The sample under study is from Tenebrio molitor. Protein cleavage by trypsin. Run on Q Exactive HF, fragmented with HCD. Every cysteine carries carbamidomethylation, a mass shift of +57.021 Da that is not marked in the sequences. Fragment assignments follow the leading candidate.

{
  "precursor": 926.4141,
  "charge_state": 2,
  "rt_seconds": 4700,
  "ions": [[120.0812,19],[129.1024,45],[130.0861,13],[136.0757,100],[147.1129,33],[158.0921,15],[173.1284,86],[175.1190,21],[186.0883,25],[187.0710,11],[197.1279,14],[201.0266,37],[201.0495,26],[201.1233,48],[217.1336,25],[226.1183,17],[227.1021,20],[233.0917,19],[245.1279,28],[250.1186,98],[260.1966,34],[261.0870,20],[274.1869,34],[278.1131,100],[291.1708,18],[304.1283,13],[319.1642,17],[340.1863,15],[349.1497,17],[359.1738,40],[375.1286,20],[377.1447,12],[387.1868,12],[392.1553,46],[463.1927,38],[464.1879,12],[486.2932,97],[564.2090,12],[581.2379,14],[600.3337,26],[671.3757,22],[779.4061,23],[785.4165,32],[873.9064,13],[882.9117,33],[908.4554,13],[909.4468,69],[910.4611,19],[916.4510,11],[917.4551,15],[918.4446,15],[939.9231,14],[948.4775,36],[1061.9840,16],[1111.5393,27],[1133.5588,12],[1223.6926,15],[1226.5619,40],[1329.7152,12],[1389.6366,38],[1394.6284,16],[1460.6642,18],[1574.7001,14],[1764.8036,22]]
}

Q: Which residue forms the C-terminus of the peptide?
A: Lysine, K.

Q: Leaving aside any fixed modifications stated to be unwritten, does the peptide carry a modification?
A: Negative.

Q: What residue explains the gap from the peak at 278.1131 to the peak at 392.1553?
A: Between the peaks lies a gap of 114.0422, matching asparagine (N), for which the residue mass is 114.0429.

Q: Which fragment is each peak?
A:
y1-H2O 129.1024
y1-NH3 130.0861
immonium Y 136.0757
y1 147.1129
internal NA-CO 158.0921
internal NA 186.0883
internal PE 227.1021
a2 250.1186
y2 260.1966
b2-NH3 261.0870
b2 278.1131
internal PEL 340.1863
internal YNA 349.1497
b3-NH3 375.1286
b3 392.1553
b4 463.1927
y4 486.2932
y5 600.3337
y6 671.3757
y7 785.4165
y8 948.4775
y9 1111.5393
y10 1226.5619
y11 1389.6366
y12 1460.6642
y13 1574.7001

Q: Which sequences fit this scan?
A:
1. NYNAYDYYNANPELK (prob. 0.99)

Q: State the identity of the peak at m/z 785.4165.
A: You are looking at y7 at m/z 785.4165, which corresponds to the last 7 residues (NANPELK), charge 1+.

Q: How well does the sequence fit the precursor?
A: The expected m/z is 926.4128, making the error +1.4 ppm.

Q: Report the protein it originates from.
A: Alpha-1,4 glucan phosphorylase (GEV33_009858, A0A8J6LAH5), residues 627 to 641.

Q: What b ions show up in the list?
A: b2, b3 and b4.